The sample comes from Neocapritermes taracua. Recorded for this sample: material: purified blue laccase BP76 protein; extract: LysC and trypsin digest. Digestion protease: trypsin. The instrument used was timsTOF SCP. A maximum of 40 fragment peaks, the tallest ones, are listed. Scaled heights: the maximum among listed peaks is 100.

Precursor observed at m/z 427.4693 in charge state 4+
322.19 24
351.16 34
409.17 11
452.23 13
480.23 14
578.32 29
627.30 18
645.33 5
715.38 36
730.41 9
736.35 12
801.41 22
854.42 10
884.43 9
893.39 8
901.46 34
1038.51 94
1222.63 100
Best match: AGNELAIHWHGVFQK (fairly confident)
Modifications: none; Molecular formula: C79H115N23O20; Monoisotopic mass: 1705.8689 Da; Precursor mass error: -12.2 ppm; Explained intensity: 65%; Backbone bonds with an ion: 5 of 14; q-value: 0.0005; Observed mass: 1705.848 Da; Termini: one end was not made by the enzyme
Fragment ions: {"578.32": "y5", "715.38": "y6", "901.46": "y7", "1038.51": "y8", "1222.63": "y10", "884.43": "y7-NH3", "480.23": "internal-WHGV"}